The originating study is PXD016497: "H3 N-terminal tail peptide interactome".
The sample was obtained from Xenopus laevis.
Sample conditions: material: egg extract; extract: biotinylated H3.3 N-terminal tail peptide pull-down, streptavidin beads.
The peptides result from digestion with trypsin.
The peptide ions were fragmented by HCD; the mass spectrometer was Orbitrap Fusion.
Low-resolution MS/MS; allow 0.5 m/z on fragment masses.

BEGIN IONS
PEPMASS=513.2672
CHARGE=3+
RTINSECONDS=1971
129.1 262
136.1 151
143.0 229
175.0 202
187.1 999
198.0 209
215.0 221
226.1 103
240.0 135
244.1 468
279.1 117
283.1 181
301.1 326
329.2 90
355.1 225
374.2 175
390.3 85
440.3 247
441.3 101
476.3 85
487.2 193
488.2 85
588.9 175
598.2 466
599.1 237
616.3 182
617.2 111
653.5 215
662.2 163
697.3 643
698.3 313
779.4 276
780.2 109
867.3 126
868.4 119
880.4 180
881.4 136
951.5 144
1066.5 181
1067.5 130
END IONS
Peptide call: TLEQDATYEIAKR
Certainty: 0.99
Modified residues: none
Calculated mass: 1536.7784 Da
Precursor error: +0.9 ppm
Matched intensity: 56%
Neutral mass: 1536.780 Da
Stretches of unproven order: T1-L2, A11-K12
Peak annotations: 136.1 [immonium Y], 175.0 [y1], 187.1 [a2], 215.0 [b2], 244.1 [y4 2+], 374.2 [y3], 390.3 [y6 2+], 476.3 [y8 2+], 487.2 [y4], 488.2 [y4 13C], 588.9 [y10-H2O 2+], 598.2 [y10 2+], 616.3 [y5], 653.5 [y11-H2O 2+], 662.2 [y11 2+], 779.4 [y6], 780.2 [y6 13C], 880.4 [y7], 951.5 [y8], 1066.5 [y9], 1067.5 [y9 13C]